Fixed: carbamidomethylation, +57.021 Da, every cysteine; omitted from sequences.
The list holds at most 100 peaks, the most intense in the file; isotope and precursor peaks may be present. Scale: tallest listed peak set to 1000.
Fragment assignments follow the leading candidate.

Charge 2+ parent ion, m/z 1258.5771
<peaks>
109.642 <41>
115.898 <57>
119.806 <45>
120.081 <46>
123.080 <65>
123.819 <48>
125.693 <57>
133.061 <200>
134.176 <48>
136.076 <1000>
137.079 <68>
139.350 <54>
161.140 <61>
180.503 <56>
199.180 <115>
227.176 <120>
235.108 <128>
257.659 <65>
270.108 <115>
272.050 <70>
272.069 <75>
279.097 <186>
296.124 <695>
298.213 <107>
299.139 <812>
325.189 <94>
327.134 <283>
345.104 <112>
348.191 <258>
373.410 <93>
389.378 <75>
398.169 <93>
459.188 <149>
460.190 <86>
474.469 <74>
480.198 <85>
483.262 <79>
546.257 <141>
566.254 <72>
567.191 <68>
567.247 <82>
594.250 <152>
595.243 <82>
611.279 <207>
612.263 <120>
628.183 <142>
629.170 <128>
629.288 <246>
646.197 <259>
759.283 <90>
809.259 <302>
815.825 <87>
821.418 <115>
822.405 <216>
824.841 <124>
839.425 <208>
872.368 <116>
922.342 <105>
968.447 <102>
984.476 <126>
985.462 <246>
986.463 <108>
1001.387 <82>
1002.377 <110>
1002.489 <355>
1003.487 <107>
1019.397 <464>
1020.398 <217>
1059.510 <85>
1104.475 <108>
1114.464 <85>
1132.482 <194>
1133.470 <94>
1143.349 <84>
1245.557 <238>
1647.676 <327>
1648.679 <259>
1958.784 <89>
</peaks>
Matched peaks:
y(1) +N 133.061
y(2) +Y 296.124
y(3) +Y 459.188
b(6) 629.288
b(8) +PL 839.425
b(9) +Y 1002.489
b(10) +G 1059.510
b(15) 1647.676
y(2)-NH3 279.097
b(3)-H2O 270.108
b(6)-H2O 611.279
b(6)-NH3 612.263
b(8)-H2O 821.418
b(8)-NH3 822.405
b(9)-H2O 984.476
b(9)-NH3 985.462
int. ILA 298.213
int. NPL 325.189
int. NDD 345.104
int. LAY 348.191
int. AYY 398.169
int. PLYGD 546.257
imm. Y 136.076
imm. Y 13C 137.079
y(3) 13C 460.190
b(9)-NH3 13C 986.463
b(9) 13C 1003.487
b(15) 13C 1648.679
Best hit: EASINNPLYGDENDDIILAYYN
Probability correct: 0.90
PTMs: none
Chemical formula: C111H162N26O41
Monoisotopic mass: 2515.1391 Da
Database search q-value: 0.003
Neutral mass: 2515.140 Da
Specificity: one end was not made by the enzyme

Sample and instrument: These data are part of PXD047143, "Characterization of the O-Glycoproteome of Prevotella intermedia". The sample was prepared from Prevotella intermedia ATCC 25611 = DSM 20706. Experimental condition: strain: ATCC 25611. The proteins were cleaved with trypsin. The instrument in this experiment was Orbitrap Fusion Lumos.